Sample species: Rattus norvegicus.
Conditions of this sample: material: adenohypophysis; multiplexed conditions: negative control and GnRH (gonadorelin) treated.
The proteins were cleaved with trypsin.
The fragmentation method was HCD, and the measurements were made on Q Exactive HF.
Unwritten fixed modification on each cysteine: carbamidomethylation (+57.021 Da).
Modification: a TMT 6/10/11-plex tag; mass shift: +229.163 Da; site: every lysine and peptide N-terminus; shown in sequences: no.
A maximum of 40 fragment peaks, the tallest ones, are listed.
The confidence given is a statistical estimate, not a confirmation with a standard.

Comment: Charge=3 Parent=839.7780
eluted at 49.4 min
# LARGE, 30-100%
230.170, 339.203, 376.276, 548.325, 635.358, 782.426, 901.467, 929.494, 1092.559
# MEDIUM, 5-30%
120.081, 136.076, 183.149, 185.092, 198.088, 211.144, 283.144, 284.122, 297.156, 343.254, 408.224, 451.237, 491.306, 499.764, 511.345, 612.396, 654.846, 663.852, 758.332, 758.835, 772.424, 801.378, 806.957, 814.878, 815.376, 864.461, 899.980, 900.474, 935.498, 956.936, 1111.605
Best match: IPATCEPIQSVYFFSGDK, probability 0.99
Precursor error: +3.8 ppm | Bonds covered: 13 of 17 | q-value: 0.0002 | Precursor neutral mass: 2516.312 Da
Matched peaks:
ion	m/z
b(6)	901.47
y(4)	635.36
y(1)	376.28
y(5)	782.43
y(3)	548.33
y(7)	1092.56
y(6)	929.49
intact tag	230.17
internal PIQ	339.20
b(1)	343.25
b(8)	1111.61
internal PI-28	183.15
imm(Y)	136.08
imm(F)	120.08
b(4)	612.40
internal PI	211.14
b(5)	772.42
y(2)	491.31
b(3)	511.35